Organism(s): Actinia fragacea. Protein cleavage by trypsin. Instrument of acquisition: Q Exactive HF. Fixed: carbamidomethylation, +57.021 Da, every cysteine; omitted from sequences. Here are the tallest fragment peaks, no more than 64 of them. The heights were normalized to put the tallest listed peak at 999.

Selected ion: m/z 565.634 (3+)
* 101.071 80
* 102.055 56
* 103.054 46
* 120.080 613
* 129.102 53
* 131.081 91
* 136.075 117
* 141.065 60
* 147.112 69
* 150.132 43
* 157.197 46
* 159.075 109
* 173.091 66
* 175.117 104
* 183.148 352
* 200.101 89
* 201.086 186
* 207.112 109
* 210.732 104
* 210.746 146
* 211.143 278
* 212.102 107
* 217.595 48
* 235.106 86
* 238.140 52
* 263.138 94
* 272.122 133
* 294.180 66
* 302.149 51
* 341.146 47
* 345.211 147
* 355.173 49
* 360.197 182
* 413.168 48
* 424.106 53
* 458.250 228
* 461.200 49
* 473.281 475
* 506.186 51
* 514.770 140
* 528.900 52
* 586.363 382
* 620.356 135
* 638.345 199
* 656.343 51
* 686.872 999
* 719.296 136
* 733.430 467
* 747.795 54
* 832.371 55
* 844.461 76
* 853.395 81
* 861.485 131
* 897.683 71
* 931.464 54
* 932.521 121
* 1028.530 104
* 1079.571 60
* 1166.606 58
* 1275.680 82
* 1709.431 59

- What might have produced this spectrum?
  GTAEAVSFAQFLINAR (99%)

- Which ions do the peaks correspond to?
  101.071 -> immonium Q; 102.055 -> immonium E; 120.080 -> immonium F; 131.081 -> a2; 141.065 -> b2-H2O; 159.075 -> b2; 175.117 -> y1; 212.102 -> b3-H2O; 272.122 -> int. AEA; 341.146 -> b4-H2O; 360.197 -> y3; 458.250 -> y8-NH3^2; 473.281 -> y4; 586.363 -> y5; 733.430 -> y6; 844.461 -> y7-NH3; 861.485 -> y7; 932.521 -> y8

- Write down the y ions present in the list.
  y1, y3, y4, y5, y6, y7 and y8.

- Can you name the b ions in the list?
  b2.